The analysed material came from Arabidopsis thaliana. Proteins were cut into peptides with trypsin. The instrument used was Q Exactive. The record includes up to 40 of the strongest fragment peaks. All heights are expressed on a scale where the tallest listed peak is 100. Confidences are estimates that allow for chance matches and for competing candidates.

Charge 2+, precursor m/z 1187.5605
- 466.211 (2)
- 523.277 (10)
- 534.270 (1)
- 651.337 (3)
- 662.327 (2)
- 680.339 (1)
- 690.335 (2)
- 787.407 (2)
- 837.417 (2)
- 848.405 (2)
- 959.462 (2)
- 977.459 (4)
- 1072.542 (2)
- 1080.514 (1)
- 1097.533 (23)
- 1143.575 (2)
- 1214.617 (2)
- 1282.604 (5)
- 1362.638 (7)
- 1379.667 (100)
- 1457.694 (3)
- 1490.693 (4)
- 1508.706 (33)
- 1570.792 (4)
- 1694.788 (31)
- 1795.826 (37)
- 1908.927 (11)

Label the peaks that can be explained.
y4 = 523.277, y5 = 651.337, y6 = 837.417, y8 = 1097.533, y10 = 1282.604, y11 = 1379.667, y11^2 = 690.335, y12 = 1508.706, y13 = 1694.788, y14 = 1795.826, y15 = 1908.927, b4 = 466.211, b6 = 680.339, y8-NH3 = 1080.514, y11-NH3 = 1362.638, y12-H2O = 1490.693, b6-H2O = 662.327, b7-H2O = 848.405, b8-H2O = 977.459

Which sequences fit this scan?
GNFFLTWEPGQPYWQPHNR - probable, 90%

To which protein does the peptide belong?
Photosystem II stability/assembly factor HCF136, chloroplastic (HCF136, O82660), residues 267 to 285 (other genes whose proteins hold it: 3).

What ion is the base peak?
It is y11 at m/z 1379.667: the last 11 residues (PGQPYWQPHNR), charge 1+.

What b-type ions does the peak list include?
b4 and b6.